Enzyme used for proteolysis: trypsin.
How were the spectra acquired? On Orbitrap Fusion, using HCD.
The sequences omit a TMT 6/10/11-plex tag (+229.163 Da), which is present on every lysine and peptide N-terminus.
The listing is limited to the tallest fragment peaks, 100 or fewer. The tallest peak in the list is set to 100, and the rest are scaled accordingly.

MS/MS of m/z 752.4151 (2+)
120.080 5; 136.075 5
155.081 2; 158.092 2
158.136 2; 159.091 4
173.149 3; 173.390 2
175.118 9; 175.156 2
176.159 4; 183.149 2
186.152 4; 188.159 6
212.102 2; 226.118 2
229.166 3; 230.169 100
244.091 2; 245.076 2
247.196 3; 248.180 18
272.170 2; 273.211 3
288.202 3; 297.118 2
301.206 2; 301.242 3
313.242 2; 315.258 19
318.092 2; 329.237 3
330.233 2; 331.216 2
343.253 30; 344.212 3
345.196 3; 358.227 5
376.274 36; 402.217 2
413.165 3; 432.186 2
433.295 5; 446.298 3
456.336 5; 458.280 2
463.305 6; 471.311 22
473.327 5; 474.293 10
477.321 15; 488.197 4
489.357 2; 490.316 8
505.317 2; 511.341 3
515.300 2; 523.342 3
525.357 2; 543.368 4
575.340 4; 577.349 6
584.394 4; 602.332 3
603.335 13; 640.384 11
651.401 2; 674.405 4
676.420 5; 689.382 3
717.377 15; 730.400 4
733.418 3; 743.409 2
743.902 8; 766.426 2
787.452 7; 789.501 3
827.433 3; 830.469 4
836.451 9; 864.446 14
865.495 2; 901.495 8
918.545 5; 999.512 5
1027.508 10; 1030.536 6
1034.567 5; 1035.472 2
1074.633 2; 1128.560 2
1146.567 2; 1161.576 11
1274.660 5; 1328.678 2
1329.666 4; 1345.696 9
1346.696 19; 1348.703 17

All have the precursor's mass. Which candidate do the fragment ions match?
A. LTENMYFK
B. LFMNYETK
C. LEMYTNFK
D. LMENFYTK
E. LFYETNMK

Answer: D

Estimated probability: 0.99
Labelled peaks: 230.169: tag ion | 376.274: y1 | 343.253: b1 | 315.258: a1 | 477.321: y2 | 717.377: b4 | 864.446: b5 | 603.335: b3 | 1161.576: y7 | 640.384: y3 | 474.293: b2 | 1027.508: b6 | 836.451: a5 | 901.495: y5 | 743.902: parent-17^2 | 787.452: y4 | 1030.536: y6 | 120.080: imm F | 999.512: a6 | 136.075: imm Y | 575.340: a3 | 689.382: a4 | 446.298: a2 | 1128.560: b7 | 743.409: parent-18^2